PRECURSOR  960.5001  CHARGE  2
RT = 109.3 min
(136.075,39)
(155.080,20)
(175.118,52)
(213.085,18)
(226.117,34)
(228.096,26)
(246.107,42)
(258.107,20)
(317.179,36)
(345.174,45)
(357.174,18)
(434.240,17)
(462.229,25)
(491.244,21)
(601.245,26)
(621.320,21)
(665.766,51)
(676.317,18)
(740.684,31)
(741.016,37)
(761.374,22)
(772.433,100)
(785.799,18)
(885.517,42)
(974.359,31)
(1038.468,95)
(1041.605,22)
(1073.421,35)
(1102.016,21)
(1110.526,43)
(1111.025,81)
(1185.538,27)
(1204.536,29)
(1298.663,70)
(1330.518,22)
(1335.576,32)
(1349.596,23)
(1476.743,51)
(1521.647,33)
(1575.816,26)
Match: TSGVVSSC(cam)TGVLPQLGMVK - 0.90
Modifications: carbamidomethylation on C8
Formula: C81H142N22O27S2
Precursor error: +0.0 ppm
Explained intensity: 29%
Bond coverage: 7 of 18
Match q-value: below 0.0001
Source protein: DNA replication licensing factor MCM2 (MCM2, A0A671WCC9)
Measured neutral mass: 1918.986 Da
Interpreted peaks:
(136.075,39) [?]
(155.080,20) [?]
(175.118,52) [?]
(213.085,18) [?]
(226.117,34) [?]
(228.096,26) [b3-18]
(246.107,42) [b3]
(258.107,20) [?]
(317.179,36) [a4]
(345.174,45) [b4]
(357.174,18) [?]
(434.240,17) [y4]
(462.229,25) [?]
(491.244,21) [?]
(601.245,26) [?]
(621.320,21) [?]
(665.766,51) [?]
(676.317,18) [?]
(740.684,31) [?]
(741.016,37) [?]
(761.374,22) [?]
(772.433,100) [y7]
(785.799,18) [?]
(885.517,42) [y8]
(974.359,31) [?]
(1038.468,95) [?]
(1041.605,22) [y10]
(1073.421,35) [?]
(1102.016,21) [?]
(1110.526,43) [?]
(1111.025,81) [?]
(1185.538,27) [?]
(1204.536,29) [?]
(1298.663,70) [?]
(1330.518,22) [?]
(1335.576,32) [?]
(1349.596,23) [?]
(1476.743,51) [y14]
(1521.647,33) [?]
(1575.816,26) [y15]
Likely also present: EAAQWMDEAQALDTADR [z=2] - y1 175.12, y4 462.23, y7 761.37, y11 1204.54, y12 1335.58, y13 1521.65

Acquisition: Taxonomy: Sparus aurata. Experimental condition: material: skin mucus; treatment: hypoxia. Protein cleavage by trypsin. Tandem mass spectra were obtained on Q Exactive.